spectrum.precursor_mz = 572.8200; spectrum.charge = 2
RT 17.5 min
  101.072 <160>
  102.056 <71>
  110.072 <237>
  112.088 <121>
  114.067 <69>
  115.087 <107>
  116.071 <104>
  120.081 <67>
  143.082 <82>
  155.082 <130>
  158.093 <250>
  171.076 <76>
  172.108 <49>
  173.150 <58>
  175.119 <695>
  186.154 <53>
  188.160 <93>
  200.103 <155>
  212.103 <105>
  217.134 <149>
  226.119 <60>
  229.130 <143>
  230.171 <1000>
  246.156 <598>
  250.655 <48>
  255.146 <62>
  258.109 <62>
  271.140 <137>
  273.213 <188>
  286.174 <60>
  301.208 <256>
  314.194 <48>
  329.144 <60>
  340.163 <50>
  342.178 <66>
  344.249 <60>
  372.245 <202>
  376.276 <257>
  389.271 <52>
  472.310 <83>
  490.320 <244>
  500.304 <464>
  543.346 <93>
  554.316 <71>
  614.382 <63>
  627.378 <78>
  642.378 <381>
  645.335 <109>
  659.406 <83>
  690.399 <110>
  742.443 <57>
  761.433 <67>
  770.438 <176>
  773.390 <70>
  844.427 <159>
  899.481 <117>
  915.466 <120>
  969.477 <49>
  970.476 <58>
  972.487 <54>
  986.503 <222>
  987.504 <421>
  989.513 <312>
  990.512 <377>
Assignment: [TMT6plex]-AAQAAQEAR
Match confidence: 99%
Alternative assignments: n/a
Modified residues: a TMT 6/10/11-plex tag on the N-terminus
Calculated monoisotopic mass: 1143.6199 Da
Share of listed intensity explained: 56%
Protein: Plasmalemma vesicle-associated protein (Plvap, Q91VC4)
Taxon: Mus musculus
Neutral mass: 1143.625 Da
Marked peaks:
  101.072 <160> [immonium Q]
  102.056 <71> [immonium E]
  110.072 <237> [?]
  112.088 <121> [immonium R-NH3]
  114.067 <69> [?]
  115.087 <107> [?]
  116.071 <104> [?]
  120.081 <67> [?]
  143.082 <82> [?]
  155.082 <130> [?]
  158.093 <250> [y1-NH3]
  171.076 <76> [?]
  172.108 <49> [?]
  173.150 <58> [?]
  175.119 <695> [y1]
  186.154 <53> [?]
  188.160 <93> [?]
  200.103 <155> [?]
  212.103 <105> [?]
  217.134 <149> [?]
  226.119 <60> [?]
  229.130 <143> [y2-NH3]
  230.171 <1000> [whole tag]
  246.156 <598> [y2]
  250.655 <48> [?]
  255.146 <62> [?]
  258.109 <62> [?]
  271.140 <137> [int. AQA]
  273.213 <188> [a1]
  286.174 <60> [?]
  301.208 <256> [b1]
  314.194 <48> [?]
  329.144 <60> [int. AQE]
  340.163 <50> [?]
  342.178 <66> [int. AQAA]
  344.249 <60> [a2]
  372.245 <202> [b2]
  376.276 <257> [?]
  389.271 <52> [?]
  472.310 <83> [a3]
  490.320 <244> [?]
  500.304 <464> [b3]
  543.346 <93> [?]
  554.316 <71> [b4-NH3]
  614.382 <63> [a5]
  627.378 <78> [?]
  642.378 <381> [b5]
  645.335 <109> [y6]
  659.406 <83> [?]
  690.399 <110> [?]
  742.443 <57> [a6]
  761.433 <67> [?]
  770.438 <176> [b6]
  773.390 <70> [y7]
  844.427 <159> [y8]
  899.481 <117> [b7]
  915.466 <120> [?]
  969.477 <49> [?]
  970.476 <58> [?]
  972.487 <54> [?]
  986.503 <222> [?]
  987.504 <421> [?]
  989.513 <312> [?]
  990.512 <377> [?]

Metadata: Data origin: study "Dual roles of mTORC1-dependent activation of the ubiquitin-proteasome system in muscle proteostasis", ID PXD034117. Sample origin: Mus musculus. Recorded for this sample: material: skeletal muscle. The digest was prepared with trypsin. Spectra were acquired on Q Exactive HF.